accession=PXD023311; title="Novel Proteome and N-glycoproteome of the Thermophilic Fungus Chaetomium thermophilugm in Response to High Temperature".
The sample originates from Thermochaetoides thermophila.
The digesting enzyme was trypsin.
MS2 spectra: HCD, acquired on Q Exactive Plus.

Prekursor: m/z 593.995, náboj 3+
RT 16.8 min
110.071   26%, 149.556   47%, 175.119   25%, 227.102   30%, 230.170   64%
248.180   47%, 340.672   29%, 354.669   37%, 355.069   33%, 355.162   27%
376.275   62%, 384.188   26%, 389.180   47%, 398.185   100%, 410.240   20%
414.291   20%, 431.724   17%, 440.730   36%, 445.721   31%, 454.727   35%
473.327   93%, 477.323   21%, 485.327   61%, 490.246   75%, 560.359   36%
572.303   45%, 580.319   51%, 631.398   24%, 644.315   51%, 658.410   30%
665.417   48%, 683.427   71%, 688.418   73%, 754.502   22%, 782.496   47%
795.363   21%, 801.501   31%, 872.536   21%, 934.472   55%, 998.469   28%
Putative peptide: (+229.16)-LAAPTVPEQPQPM(+15.99)R
Assignment confidence: strong, 90%
Theoretical neutral mass: 1778.9552 Da | Intensity explained: 34% | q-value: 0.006 | Protein match: 3-hydroxy-3-methylglutaryl coenzyme A reductase (CTHT_0055290, G0SBZ0) | Protein positions: 696-709 | Organism: Chaetomium thermophilum | Precursor neutral mass: 1778.963 Da | Order taken from the database: L1-A2, P4-T5, P7-Q9, P10-M13
Fragment assignments: 175.119 y1+ +R; 644.315 y5+; 998.469 y8+ +PEQ; 414.291 b2+ +(+229.16)-LA; 485.327 b3+ +A; 683.427 b5+ +PT; 782.496 b6+ +V; 580.319 y5-CH4SO+; 934.472 y8-CH4SO+; 665.417 b5-H2O+; 754.502 a6+; 355.162 int(PEQ); 230.170 intact tag